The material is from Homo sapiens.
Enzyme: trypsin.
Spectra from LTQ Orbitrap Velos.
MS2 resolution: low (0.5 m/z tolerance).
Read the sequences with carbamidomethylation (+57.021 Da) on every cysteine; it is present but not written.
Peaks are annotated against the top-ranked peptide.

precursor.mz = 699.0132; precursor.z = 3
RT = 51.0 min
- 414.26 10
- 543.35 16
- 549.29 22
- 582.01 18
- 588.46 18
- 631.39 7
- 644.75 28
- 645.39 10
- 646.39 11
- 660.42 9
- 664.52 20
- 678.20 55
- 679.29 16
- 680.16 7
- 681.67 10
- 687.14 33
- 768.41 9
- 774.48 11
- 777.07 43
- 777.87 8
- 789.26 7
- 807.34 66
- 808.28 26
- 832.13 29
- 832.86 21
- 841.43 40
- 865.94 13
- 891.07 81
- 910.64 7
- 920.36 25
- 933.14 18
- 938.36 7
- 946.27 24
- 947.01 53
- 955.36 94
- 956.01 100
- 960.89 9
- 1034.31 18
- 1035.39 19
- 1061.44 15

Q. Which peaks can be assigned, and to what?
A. 955.36 [y15 2+], 891.07 [y14 2+], 807.34 [y6], 678.20 [y5], 777.07 [y12 2+], 841.43 [y13 2+], 644.75 [b11 2+], 808.28 [y6 13C], 920.36 [y7], 549.29 [y4], 588.46 [b10 2+], 582.01 [y9 2+], 1034.31 [y8], 543.35 [b5], 679.29 [y5 13C], 1061.44 [b9], 646.39 [y10 2+], 414.26 [b4], 960.89 [b16 2+], 910.64 [b15 2+], 631.39 [y15-H2O 3+], 789.26 [y6-H2O]

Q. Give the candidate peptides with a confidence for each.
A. GKEVENFEKNLEECITR 99%

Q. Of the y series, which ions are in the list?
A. y4, y5, y6, y7, y8, y9, y10, y12, y13, y14 and y15.

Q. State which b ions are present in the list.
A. b4, b5, b9, b10, b11, b15 and b16.

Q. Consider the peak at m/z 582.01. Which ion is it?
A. The ion at m/z 582.01 is y9 2+, corresponding to the last 9 residues (KNLEECITR), charge 2+.